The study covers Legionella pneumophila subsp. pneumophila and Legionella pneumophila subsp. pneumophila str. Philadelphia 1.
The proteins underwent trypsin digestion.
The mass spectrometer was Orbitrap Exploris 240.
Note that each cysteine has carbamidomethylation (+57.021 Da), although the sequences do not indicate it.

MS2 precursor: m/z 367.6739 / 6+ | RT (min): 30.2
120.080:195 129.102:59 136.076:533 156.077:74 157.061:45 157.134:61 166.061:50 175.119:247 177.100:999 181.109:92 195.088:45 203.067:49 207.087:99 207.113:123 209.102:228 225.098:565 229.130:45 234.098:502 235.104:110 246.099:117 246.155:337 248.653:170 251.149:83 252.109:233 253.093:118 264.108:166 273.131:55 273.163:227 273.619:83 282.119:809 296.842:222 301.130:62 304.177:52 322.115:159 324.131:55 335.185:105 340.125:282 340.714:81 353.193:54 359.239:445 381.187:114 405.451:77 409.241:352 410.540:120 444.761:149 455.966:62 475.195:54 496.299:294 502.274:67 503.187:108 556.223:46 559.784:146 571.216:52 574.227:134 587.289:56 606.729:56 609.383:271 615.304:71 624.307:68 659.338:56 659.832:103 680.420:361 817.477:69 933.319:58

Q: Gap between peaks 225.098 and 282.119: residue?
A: The observed gap, 57.021, agrees with the residue mass of glycine (G), 57.021.

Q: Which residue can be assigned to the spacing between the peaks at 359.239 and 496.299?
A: That is a gap of 137.060, so it matches histidine (H) (residue mass 137.059).

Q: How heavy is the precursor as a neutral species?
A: First m/z − 1.00728, then × 6: 2200.000 Da.

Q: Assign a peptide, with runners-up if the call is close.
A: HSGVSDHYAEN[+0.9840]DAHALHLAR, 0.98

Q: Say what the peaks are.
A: imm(Y) = 136.076 | y1 = 175.119 | internal AH-CO = 181.109 | internal SD = 203.067 | b2-H2O = 207.087 | internal AH = 209.102 | b2 = 225.098 | y2-NH3 = 229.130 | y2 = 246.155 | y4++ = 248.653 | internal LH = 251.149 | internal DH = 253.093 | b3-H2O = 264.108 | y7+++ = 273.163 | b3 = 282.119 | y8+++ = 296.842 | internal HY = 301.130 | internal SDH-H2O = 322.115 | internal DAH = 324.131 | y9+++ = 335.185 | internal SDH = 340.125 | y6++ = 340.714 | a4 = 353.193 | y3 = 359.239 | b4 = 381.187 | y7++ = 409.241 | y8++ = 444.761 | y4 = 496.299 | y9++ = 502.274 | internal SDHY = 503.187 | y10++ = 559.784 | y5 = 609.383 | y11-H2O++ = 615.304 | y11++ = 624.307 | y12++ = 659.832 | y6 = 680.420 | y7 = 817.477

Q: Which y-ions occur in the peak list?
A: y1, y2, y3, y4, y5, y6, y7, y8, y9, y10, y11 and y12.

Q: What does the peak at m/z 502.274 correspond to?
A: The ion at m/z 502.274 is y9++, corresponding to the last 9 residues (DAHALHLAR), charge 2+.

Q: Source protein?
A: Propionyl CoA carboxylase beta subunit (lpg1827, Q5ZUH1, Legionella pneumophila), residues 241 to 260.

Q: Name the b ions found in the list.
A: b2, b3 and b4.